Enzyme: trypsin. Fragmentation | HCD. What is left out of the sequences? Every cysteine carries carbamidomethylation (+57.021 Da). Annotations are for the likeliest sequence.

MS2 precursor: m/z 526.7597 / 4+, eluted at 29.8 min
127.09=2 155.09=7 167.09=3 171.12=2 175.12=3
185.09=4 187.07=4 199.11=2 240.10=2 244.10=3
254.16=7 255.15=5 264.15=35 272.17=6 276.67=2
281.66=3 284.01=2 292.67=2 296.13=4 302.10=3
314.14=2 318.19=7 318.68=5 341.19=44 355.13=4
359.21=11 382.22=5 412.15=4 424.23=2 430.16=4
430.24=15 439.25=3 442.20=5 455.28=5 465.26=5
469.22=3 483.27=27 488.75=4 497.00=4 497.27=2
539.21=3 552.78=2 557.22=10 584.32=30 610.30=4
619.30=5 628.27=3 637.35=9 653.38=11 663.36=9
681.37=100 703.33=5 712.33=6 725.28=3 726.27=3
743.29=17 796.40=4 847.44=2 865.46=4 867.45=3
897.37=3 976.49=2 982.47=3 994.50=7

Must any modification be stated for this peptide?
No, none.

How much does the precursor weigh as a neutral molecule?
2103.010 Da, the result of (m/z minus 1.00728) times 4.

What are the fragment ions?
  175.12 y1
  272.17 y2
  359.21 y3
  430.24 y4
  264.15 y5 2+
  584.32 y6
  292.67 y6 2+
  796.40 y8
  982.47 y10
  254.16 b2
  382.22 b3
  483.27 b4
  681.37 b6
  341.19 b6 2+
  865.46 b8
  994.50 b9
  619.30 b11 2+
  712.33 b13 2+
  255.15 y2-NH3
  465.26 b4-H2O
  281.66 b5-H2O 2+
  663.36 b6-H2O
  847.44 b8-H2O
  424.23 b8-H2O 2+
  976.49 b9-H2O
  488.75 b9-H2O 2+
  552.78 b10-H2O 2+
  610.30 b11-H2O 2+
  703.33 b13-H2O 2+
  455.28 a4
  653.38 a6
  185.09 int(PS)
  187.07 int(DA)
  244.10 int(QD)
  296.13 int(PSE-H2O)
  302.10 int(DAD)
  314.14 int(PSE)
  430.16 int(QDAD)
  442.20 int(PSEQ)
  557.22 int(PSEQD)
  628.27 int(PSEQDA)

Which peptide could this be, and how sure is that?
1. RPQTPTPSEQDADPGPASPR: near certain, 99%

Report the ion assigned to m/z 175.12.
Ion: y1. m/z: 175.12. Corresponds to the last residue (R), charge 1+.

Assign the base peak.
The peak at m/z 681.37 belongs to b6, i.e. the first 6 residues (RPQTPT), charge 1+.

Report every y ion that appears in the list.
y1, y2, y3, y4, y5, y6, y8 and y10.